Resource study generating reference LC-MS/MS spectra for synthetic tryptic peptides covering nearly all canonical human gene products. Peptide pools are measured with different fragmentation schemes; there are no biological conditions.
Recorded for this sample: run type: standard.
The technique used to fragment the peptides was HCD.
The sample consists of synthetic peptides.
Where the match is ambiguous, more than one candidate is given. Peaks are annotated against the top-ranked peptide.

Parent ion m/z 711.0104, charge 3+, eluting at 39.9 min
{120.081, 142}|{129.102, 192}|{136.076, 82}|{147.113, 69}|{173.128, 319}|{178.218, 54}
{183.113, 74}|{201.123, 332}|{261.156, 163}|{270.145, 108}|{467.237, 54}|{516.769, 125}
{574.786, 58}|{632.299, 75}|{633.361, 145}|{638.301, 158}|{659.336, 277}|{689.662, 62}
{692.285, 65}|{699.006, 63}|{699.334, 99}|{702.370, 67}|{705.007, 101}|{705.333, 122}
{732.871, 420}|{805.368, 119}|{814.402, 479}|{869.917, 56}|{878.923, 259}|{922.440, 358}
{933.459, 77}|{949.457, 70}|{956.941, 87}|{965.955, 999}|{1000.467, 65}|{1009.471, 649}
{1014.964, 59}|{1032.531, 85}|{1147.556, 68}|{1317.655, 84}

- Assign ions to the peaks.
  immonium F at 120.08 | y1-H2O at 129.10 | immonium Y at 136.08 | y1 at 147.11 | a2 at 173.13 | b2-H2O at 183.11 | b2 at 201.12 | y2 at 261.16 | b3-H2O at 270.15 | y8^2+ at 467.24 | y9^2+ at 516.77 | y12^2+ at 659.34 | y6 at 692.29 | prec-H2O^3+ at 705.01 | prec-NH3^3+ at 705.33 | y13^2+ at 732.87 | y7 at 805.37 | y14^2+ at 814.40 | b16-NH3^2+ at 869.92 | y15^2+ at 878.92 | y16^2+ at 922.44 | y8 at 933.46 | y17^2+ at 965.96 | y18-H2O^2+ at 1000.47 | y18^2+ at 1009.47 | y9 at 1032.53 | y10 at 1147.56 | y12 at 1317.66

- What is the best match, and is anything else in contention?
  1. LSSSEYFGLDVKINSDDNK	0.99

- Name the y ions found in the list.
  y1, y2, y6, y7, y8, y9, y10, y12, y13, y14, y15, y16, y17 and y18.